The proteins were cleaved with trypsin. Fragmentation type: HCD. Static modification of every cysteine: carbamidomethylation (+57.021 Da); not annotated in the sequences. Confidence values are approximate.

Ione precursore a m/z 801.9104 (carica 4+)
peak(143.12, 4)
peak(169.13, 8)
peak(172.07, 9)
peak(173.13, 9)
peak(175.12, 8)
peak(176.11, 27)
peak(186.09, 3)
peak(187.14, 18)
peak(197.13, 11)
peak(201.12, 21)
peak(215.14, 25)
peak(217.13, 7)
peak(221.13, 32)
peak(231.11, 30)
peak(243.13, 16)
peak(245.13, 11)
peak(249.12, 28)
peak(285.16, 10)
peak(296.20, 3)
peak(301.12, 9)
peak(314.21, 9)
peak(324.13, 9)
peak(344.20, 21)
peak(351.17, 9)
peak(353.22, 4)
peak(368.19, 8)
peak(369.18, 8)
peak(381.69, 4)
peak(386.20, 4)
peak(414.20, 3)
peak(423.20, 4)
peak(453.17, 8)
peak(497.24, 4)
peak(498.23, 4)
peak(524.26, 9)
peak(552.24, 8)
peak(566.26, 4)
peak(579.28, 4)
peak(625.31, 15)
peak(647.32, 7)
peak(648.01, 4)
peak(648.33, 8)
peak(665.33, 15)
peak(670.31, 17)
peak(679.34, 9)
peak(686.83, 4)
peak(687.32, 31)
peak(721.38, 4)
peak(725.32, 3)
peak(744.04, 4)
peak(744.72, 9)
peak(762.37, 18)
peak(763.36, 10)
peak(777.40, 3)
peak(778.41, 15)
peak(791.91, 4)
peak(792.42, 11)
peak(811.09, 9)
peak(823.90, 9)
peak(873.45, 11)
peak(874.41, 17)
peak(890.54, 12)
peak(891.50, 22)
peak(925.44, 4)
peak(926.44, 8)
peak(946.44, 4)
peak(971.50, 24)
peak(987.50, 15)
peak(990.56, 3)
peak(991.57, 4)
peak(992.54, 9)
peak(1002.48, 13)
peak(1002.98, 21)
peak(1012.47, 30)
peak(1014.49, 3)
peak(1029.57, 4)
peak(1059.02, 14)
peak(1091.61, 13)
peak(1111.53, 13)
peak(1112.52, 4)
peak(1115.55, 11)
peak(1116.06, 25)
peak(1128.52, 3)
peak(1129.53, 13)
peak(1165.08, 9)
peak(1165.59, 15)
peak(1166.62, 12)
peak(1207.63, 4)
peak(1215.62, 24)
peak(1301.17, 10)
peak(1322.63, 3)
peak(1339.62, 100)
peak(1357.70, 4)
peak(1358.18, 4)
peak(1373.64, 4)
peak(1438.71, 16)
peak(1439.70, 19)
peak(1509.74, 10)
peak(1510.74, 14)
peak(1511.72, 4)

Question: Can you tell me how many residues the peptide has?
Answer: A total of 27 residues.

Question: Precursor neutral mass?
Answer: It comes to 3203.612 Da, via (m/z − 1.00728) × 4.

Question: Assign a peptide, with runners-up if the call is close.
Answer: FTLENGLTVLLLEDHAVPMVSYHTWYR
Probability: 0.99
Could also be: none close

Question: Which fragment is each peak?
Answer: y1 +R (175.12), y3 +WY (524.26), y4 +T (625.31), y5 +H (762.37), y5++ (381.69), y6 +Y (925.44), y7 +S (1012.47), y8 +V (1111.53), y10 +PM (1339.62), y10++ (670.31), y11 +V (1438.71), y12 +A (1509.74), y13++ +H (823.90), y16++ +LED (1002.48), y17++ +L (1059.02), y18++ +L (1115.55), y18+++ (744.04), y19++ +V (1165.08), y20++ +T (1215.62), y23++ +NGL (1357.70), b2 +FT (249.12), y7-NH3++ (498.23), b2-H2O (231.11), b3-H2O (344.20), a2 (221.13), NGL internal (285.16), LTV-H2O internal (296.20), LTV internal (314.21), DHA internal (324.13), NGLT internal (386.20), LENG internal (414.20), DHAV internal (423.20), EDHA internal (453.17), y16++ 13C (1002.98), y18++ 13C (1116.06), y19++ 13C (1165.59), y12 13C (1510.74)

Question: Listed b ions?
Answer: b2.

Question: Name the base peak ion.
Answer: It is y10 at m/z 1339.62: the last 10 residues (PMVSYHTWYR), charge 1+.

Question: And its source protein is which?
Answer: Peptidase M16 (B9G79_13250, A0A1Z3NAJ0, Bdellovibrio bacteriovorus), residues 55 to 81.

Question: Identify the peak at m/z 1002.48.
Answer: Assignment for m/z 1002.48: y16++, i.e. the last 16 residues (LEDHAVPMVSYHTWYR), charge 2+.